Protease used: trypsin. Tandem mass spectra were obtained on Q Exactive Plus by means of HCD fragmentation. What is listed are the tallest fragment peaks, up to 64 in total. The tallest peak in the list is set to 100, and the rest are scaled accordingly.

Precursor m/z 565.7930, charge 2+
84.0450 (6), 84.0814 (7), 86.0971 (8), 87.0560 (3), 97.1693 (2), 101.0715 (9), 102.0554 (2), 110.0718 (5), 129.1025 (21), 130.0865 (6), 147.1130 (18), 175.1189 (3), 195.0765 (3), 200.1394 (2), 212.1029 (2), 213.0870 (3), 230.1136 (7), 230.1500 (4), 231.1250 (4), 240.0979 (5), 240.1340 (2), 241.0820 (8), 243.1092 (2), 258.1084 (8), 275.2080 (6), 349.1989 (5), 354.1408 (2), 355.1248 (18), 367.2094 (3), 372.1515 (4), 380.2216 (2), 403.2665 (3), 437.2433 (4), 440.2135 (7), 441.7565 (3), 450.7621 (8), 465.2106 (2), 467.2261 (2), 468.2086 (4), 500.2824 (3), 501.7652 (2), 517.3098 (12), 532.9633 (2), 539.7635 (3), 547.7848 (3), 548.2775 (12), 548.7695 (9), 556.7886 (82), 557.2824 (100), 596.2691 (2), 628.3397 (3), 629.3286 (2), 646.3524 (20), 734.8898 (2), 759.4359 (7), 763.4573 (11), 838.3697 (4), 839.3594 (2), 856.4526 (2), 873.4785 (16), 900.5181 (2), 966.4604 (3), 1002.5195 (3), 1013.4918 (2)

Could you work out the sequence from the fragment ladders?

The 2+ precursor ion, m/z 565.7930, has neutral mass 1129.571 Da.

Series: y; read from: C-terminus; start: water plus a proton (19.018):
y1 147.1130: +128.0952 = K
y2 275.2080: +128.0950 = K
y3 403.2665: +128.0585 = Q
y4 517.3098: +114.0433 = N
y5 646.3524: +129.0426 = E
y6 759.4359: +113.0835 = L/I
y7 873.4785: +114.0426 = N
y8 1002.5195: +129.0410 = E
Last y -> MH+ (whole peptide): 128.06 = Q

b ladder as read from the N-terminus, with a proton (1.007) as the base:
b2 258.1084: +257.1011 = a mass that would fit A + W, or E + Q
b3 372.1515: +114.0431 = N

Answer: the peptide is QENLENQKK, with calculated mass 1129.573 Da. The mass differences alone cannot distinguish L from I.

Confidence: very strong
Annotated peaks: 147.11 (y1 +K) | 275.21 (y2 +K) | 403.27 (y3 +Q) | 517.31 (y4 +N) | 646.35 (y5 +E) | 759.44 (y6 +L) | 380.22 (y6++) | 873.48 (y7 +N) | 437.24 (y7++) | 1002.52 (y8 +E) | 501.77 (y8++) | 258.11 (b2 +QE) | 372.15 (b3 +N) | 129.10 (y1-H2O) | 130.09 (y1-NH3) | 500.28 (y4-NH3) | 628.34 (y5-H2O) | 629.33 (y5-NH3) | 856.45 (y7-NH3) | 240.10 (b2-H2O) | 241.08 (b2-NH3) | 354.14 (b3-H2O) | 355.12 (b3-NH3) | 467.23 (b4-H2O) | 468.21 (b4-NH3) | 596.27 (b5-H2O) | 838.37 (b7-H2O) | 839.36 (b7-NH3) | 966.46 (b8-H2O) | 101.07 (a1) | 230.11 (a2) | 556.79 (parent-H2O++) | 557.28 (parent-NH3++) | 243.11 (int(NQ)) | 84.05 (immonium E-H2O) | 84.08 (immonium K-NH3) | 86.10 (immonium L/I) | 87.06 (immonium N) | 102.06 (immonium E)